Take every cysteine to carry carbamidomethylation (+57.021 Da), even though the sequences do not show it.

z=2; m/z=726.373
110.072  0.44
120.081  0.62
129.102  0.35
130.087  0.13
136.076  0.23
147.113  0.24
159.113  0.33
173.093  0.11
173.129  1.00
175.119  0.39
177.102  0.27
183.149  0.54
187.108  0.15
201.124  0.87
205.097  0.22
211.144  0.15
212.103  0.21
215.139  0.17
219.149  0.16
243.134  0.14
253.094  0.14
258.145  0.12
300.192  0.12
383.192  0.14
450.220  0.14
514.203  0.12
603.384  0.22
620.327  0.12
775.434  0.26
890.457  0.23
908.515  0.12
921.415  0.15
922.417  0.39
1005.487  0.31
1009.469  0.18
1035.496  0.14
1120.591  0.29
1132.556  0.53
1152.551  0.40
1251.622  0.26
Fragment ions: 175.119 [y1]; 603.384 [y5]; 775.434 [y7]; 890.457 [y8]; 1005.487 [y9]; 1152.551 [y10]; 1251.622 [y11]; 201.124 [b2]; 300.192 [b3]; 173.129 [a2]; 215.139 [internal IT]; 120.081 [Imm-F]
Peptide matches:
1. TVVFDDGDITTLR | very high, 99%
Mods: none; Formula: C63H102N16O23; Bond coverage: 7 of 12; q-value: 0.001; Measured neutral mass: 1450.731 Da; Residues the ladder does not order: T1-V2, G7-D8, I9-L12

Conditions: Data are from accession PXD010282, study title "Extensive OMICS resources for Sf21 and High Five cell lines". Organisms in this study: Spodoptera frugiperda and Trichoplusia ni. Conditions of this sample: strain: Sf21; material: cells; extract: tryptic peptides, high pH reversed-phase prefractionated; method: MaxQuant Andromeda peak list, HCD FTMS. Protease used: trypsin. Where isotope peaks gave a fragment's charge, it was converted to its singly charged m/z.